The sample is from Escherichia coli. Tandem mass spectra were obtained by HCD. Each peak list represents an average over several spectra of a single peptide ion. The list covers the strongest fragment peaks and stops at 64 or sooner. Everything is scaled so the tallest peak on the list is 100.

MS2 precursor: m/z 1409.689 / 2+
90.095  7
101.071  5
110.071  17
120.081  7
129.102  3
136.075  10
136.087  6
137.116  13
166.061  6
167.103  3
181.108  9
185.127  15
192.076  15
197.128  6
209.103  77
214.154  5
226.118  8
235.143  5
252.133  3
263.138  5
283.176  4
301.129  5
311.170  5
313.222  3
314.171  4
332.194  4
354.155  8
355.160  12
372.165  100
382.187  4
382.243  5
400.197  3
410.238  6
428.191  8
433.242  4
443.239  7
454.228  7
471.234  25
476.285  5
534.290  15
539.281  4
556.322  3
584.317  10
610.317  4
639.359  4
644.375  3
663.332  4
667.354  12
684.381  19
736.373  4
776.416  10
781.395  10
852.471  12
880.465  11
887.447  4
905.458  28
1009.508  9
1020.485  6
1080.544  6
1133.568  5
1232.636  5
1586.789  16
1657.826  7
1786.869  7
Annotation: 209.10: b2; 372.17: b3; 471.23: b4; 584.32: b5; 354.16: b3-H2O; 181.11: a2; 443.24: a4; 556.32: a5; 226.12: internal-PQ; 235.14: internal-YV-CO; 263.14: internal-YV; 301.13: internal-HY; 355.16: internal-PQE; 400.20: internal-HYV; 454.23: internal-PQEV; 101.07: imm(Q); 110.07: imm(H); 120.08: imm(F); 136.08: imm(Y)
Proposed peptide: AHYVLMNVEAPQEVIDELE[Carbamidomethyl]TTFR[Carbamidomethyl]
Conf.: favoured, 80%
Runners-up: AHYVLMNVEAPQEVIDE[Carbamidomethyl]LETTFR[Carbamidomethyl], outside chance, 5%
Protein: Small ribosomal subunit protein bS6 (rpsF, P02358)
Protein positions: 57-79